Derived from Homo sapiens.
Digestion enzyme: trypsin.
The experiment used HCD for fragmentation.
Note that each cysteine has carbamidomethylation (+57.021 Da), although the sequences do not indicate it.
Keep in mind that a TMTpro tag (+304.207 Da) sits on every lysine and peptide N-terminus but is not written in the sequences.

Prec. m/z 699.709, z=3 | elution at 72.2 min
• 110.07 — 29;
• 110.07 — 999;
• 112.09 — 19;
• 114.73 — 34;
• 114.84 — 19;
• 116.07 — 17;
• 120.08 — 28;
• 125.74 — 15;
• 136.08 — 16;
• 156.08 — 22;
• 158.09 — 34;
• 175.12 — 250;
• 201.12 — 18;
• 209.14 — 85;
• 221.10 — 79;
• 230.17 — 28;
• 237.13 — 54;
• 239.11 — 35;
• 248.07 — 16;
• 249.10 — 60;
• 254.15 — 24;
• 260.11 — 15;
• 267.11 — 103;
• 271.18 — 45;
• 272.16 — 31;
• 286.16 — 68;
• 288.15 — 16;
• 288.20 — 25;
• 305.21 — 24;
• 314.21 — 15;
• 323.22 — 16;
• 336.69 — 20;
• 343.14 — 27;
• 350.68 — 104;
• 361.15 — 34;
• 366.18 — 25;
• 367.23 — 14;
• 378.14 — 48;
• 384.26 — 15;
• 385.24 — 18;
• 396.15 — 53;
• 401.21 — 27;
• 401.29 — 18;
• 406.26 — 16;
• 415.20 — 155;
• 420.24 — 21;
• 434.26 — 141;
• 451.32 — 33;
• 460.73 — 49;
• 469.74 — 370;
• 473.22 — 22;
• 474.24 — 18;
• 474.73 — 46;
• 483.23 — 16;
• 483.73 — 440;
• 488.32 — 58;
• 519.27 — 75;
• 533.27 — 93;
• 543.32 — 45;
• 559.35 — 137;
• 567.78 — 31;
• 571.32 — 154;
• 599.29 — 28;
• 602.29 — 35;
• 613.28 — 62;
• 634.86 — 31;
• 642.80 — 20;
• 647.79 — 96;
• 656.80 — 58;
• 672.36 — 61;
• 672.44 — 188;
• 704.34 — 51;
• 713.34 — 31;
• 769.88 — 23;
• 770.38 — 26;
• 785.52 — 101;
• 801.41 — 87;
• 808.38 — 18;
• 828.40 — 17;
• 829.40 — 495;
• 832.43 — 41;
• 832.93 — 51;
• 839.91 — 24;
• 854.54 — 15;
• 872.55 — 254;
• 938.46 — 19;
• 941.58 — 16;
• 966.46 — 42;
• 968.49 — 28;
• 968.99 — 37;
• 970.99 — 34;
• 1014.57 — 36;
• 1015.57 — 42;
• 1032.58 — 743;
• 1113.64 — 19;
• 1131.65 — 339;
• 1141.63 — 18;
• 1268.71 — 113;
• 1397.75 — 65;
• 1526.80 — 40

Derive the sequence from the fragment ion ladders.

Since the precursor at m/z 699.709 has charge 3+, its neutral mass is 2096.105 Da.

y series, reading in from the C-terminus, initial value water plus a proton (19.018):
y1 175.12: +156.10 = R
y2 288.20: +113.08 = L/I
y3 401.29: +113.09 = L/I
y4 488.32: +87.03 = S
y5 559.35: +71.03 = A
y6 672.44: +113.09 = L/I
y7 785.52: +113.08 = L/I
y8 872.55: +87.03 = S
y9 1032.58: +160.03 = C(+57.02)
y10 1131.65: +99.07 = V
y11 1268.71: +137.06 = H
y12 1397.75: +129.04 = E
y13 1526.80: +129.05 = E
From the end of the y ladder to the whole peptide (MH+): 570.31 = a gap that may be E + H, after taking off the terminal +304.21 (this step gives no order)

Series: b; read from: N-terminus; start: a proton (1.007):
b1 434.26: +433.25 = E with the terminal +304.21
b2 571.32: +137.06 = H
b4 829.40: +258.08 = perhaps E + E
b5 966.46: +137.06 = H

Matched peptide: EHEEHVCSILASLLR. Calculated mass: 2096.101 Da. Note that the steps do not separate L from I.

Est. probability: 99%
Peak assignments:
y1+ 175.12
y2+ 288.20
y3+ 401.29
y4+ 488.32
y5+ 559.35
y6+ 672.44
y7+ 785.52
y8+ 872.55
y9+ 1032.58
y10+ 1131.65
y11+ 1268.71
y11++ 634.86
y12+ 1397.75
y13+ 1526.80
y14++ 832.43
b1+ 434.26
b2+ 571.32
b2++ 286.16
b3++ 350.68
b4+ 829.40
b4++ 415.20
b5+ 966.46
b5++ 483.73
b6++ 533.27
b7++ 613.28
b8++ 656.80
b9++ 713.34
b10++ 769.88
y1-NH3+ 158.09
y2-NH3+ 271.18
y3-NH3+ 384.26
y8-H2O+ 854.54
y9-H2O+ 1014.57
y9-NH3+ 1015.57
y10-H2O+ 1113.64
b5-H2O++ 474.73
b8-H2O++ 647.79
b9-H2O++ 704.34
b12-H2O++ 839.91
a1+ 406.26
a2+ 543.32
a3+ 672.36
a4+ 801.41
a5+ 938.46
internal-SI 201.12
internal-HV-CO 209.14
internal-HV 237.13
internal-HE-CO 239.11
internal-CS 248.07
internal-HE-H2O 249.10
internal-LAS-H2O 254.15
internal-VC 260.11
internal-HE 267.11
internal-LAS 272.16
internal-SIL 314.21
internal-CSI-H2O 343.14
internal-CSI 361.15
internal-EHV 366.18
internal-HEE-H2O 378.14
internal-SILA 385.24
internal-HEE 396.15
internal-CSIL 474.24
imm(H) 110.07
imm(R-NH3) 112.09
intact tag 305.21
b10++ iso1 770.38
y14++ iso1 832.93